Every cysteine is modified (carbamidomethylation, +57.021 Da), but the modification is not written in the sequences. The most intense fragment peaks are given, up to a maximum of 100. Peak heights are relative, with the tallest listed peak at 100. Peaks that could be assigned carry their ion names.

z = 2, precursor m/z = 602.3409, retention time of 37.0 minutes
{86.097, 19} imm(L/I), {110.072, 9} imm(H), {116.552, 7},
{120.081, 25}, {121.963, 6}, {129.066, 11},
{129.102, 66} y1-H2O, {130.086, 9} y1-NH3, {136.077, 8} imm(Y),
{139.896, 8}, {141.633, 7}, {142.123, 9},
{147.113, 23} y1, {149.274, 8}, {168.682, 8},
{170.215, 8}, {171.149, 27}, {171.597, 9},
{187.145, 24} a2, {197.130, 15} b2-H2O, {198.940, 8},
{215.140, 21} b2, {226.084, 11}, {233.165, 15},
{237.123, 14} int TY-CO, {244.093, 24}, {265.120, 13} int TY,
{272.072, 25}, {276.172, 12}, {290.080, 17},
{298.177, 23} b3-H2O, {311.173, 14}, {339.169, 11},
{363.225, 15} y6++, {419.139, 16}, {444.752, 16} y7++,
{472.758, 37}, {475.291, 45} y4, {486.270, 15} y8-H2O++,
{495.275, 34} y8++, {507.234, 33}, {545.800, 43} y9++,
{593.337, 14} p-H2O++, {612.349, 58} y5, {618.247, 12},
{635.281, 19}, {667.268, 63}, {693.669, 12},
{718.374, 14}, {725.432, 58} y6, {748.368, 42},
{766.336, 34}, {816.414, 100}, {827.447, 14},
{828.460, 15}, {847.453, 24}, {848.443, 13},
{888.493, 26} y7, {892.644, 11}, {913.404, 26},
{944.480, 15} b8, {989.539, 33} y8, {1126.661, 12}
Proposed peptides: {"LTTYLHSQLK": "high, 99%"}
Modifications: none
Elemental formula: C55H90N14O16
Theoretical neutral mass: 1202.6659 Da
Precursor mass error: +1.1 ppm
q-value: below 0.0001
From protein: Protein WWC2 (WWC2, Q6AWC2)
Observed mass: 1202.667 Da
Residues whose order the peaks leave open: S7-Q8
Probably mixed in: ECFVCTACR (2+, m/z 601.74): b2 290.080, y4 507.234, y5 667.268, y6 766.336, y7 913.404

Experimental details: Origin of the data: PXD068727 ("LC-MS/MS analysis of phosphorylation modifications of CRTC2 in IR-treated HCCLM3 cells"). Derived from Homo sapiens. Conditions of this sample: strain: HCCLM3; material: cells; treatment: ionizing irradiation; extract: CRTC2 pull-down, tryptic digest. Proteolysis was carried out with trypsin. Instrument = Orbitrap Eclipse; fragmentation = HCD.